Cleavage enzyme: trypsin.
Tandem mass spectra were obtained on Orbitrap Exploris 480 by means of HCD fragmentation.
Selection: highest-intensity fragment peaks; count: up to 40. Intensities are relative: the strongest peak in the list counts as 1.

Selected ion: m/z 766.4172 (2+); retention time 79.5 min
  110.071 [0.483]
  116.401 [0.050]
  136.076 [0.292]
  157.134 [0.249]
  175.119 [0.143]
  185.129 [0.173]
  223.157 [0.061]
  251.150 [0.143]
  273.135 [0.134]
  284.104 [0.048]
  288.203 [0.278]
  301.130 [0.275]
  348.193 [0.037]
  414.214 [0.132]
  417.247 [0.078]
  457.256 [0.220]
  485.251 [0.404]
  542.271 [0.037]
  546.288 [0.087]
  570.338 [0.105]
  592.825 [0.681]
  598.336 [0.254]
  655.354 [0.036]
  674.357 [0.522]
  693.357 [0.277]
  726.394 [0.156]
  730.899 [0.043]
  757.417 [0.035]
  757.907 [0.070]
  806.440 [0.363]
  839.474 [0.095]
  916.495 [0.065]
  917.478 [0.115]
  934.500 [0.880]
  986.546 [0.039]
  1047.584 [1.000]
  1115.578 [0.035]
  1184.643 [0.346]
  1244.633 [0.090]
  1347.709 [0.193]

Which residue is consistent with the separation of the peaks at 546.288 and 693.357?
The gap is 147.069, which matches phenylalanine (F), residue mass 147.068.

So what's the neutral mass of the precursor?
Applying (m/z − 1.00728) × 2 yields 1530.820 Da.

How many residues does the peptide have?
Residues: 12.

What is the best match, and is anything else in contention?
AIYHLQLFEELR [0.99]

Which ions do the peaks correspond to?
imm H at 110.071, imm Y at 136.076, a2+ at 157.134, y1+ at 175.119, b2+ at 185.129, internal HL-CO at 223.157, internal HL at 251.150, internal YH-CO at 273.135, y2+ at 288.203, internal YH at 301.130, b3+ at 348.193, internal IYH at 414.214, y3+ at 417.247, a4+ at 457.256, b4+ at 485.251, internal YHLQ at 542.271, y4+ at 546.288, a5+ at 570.338, y9++ at 592.825, b5+ at 598.336, y10++ at 674.357, y5+ at 693.357, b6+ at 726.394, y11++ at 730.899, precursor-H2O++ at 757.417, precursor-NH3++ at 757.907, y6+ at 806.440, b7+ at 839.474, y7-H2O+ at 916.495, y7-NH3+ at 917.478, y7+ at 934.500, b8+ at 986.546, y8+ at 1047.584, y9+ at 1184.643, b10+ at 1244.633, y10+ at 1347.709